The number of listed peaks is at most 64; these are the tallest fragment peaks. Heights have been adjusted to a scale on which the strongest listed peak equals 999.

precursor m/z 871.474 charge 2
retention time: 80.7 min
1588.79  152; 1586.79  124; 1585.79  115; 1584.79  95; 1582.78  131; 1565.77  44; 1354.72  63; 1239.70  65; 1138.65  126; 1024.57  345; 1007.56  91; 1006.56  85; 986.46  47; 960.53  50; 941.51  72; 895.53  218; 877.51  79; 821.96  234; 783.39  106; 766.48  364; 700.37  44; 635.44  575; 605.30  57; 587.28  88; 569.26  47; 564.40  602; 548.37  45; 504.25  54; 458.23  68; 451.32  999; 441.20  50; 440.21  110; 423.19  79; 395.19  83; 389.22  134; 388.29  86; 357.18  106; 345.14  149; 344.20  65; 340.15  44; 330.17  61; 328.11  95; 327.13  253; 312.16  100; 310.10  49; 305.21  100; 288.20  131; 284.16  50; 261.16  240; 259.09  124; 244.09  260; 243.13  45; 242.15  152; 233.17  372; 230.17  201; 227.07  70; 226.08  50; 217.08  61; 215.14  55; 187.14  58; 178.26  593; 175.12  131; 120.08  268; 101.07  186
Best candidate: FLQDTIEEMALK[TMTpro], probability 99%
Theoretical neutral mass: 1740.9293 Da
Explained intensity: 65%
Backbone bonds with an ion: 10 of 11
Neutral mass: 1740.933 Da
Annotated peaks:
mz,ion
451.32,y1+
564.40,y2+
635.44,y3+
766.48,y4+
895.53,y5+
1024.57,y6+
261.16,b2+
389.22,b3+
504.25,b4+
605.30,b5+
877.51,y5-H2O+
1006.56,y6-H2O+
587.28,b5-H2O+
700.37,b6-H2O+
233.17,a2+
187.14,int(TI-CO)
215.14,int(TI)
217.08,int(DT)
242.15,int(LQ)
243.13,int(IE)
244.09,int(QD)
259.09,int(EE)
312.16,int(DTI-H2O)
327.13,int(QDT-H2O)
330.17,int(DTI)
345.14,int(QDT)
357.18,int(LQD)
458.23,int(LQDT)
101.07,immonium Q
120.08,immonium F
305.21,tag ion
1007.56,y6-H2O+ iso1

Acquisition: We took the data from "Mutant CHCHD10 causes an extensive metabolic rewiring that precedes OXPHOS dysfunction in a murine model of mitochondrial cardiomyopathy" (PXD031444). Organism(s): Mus musculus. Conditions of this sample: material: heart. Enzymatic digestion was performed using trypsin. Spectra from Orbitrap Fusion Lumos, fragmentation method HCD.